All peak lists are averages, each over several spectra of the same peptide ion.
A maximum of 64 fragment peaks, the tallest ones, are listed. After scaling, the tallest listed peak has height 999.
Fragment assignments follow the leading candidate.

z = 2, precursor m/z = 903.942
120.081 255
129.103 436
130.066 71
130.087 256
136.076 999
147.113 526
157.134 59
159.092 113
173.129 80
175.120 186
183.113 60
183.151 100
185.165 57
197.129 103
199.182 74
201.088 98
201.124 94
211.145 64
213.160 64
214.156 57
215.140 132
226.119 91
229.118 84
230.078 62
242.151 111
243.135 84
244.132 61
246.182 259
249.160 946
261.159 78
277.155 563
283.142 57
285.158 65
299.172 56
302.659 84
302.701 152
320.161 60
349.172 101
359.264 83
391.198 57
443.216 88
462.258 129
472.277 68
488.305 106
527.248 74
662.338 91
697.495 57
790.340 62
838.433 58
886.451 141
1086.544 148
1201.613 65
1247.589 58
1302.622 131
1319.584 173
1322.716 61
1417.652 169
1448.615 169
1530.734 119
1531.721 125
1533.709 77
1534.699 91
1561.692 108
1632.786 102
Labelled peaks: imm(F) (120.081) | y1-H2O (129.103) | y1-NH3 (130.087) | imm(Y) (136.076) | y1 (147.113) | internal TV-CO (173.129) | internal TV-H2O (183.113) | internal LV-CO (185.165) | internal TV (201.124) | internal LV (213.160) | internal EL-CO (215.140) | internal LD (229.118) | internal EL (243.135) | y2 (246.182) | a2 (249.160) | b2 (277.155) | y3 (359.264) | y4 (488.305) | y7 (838.433) | y9 (1086.544) | y11 (1302.622) | b11 (1319.584) | y12 (1417.652) | b12 (1448.615) | y13 (1530.734) | y13 iso1 (1531.721) | a13 (1533.709) | a13 iso1 (1534.699) | b13 (1561.692)
Top candidate: YLLDTDFTVNDELVK with a sodium ion in place of a proton (+21.982 Da); the site is not settled
ID confidence: near certain
From protein: Bifunctional glutathionylspermidine synthetase/amidase (gss, P0AES0)
Location: 513-527

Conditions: The sample material stems from Escherichia coli. Fragmentation = HCD.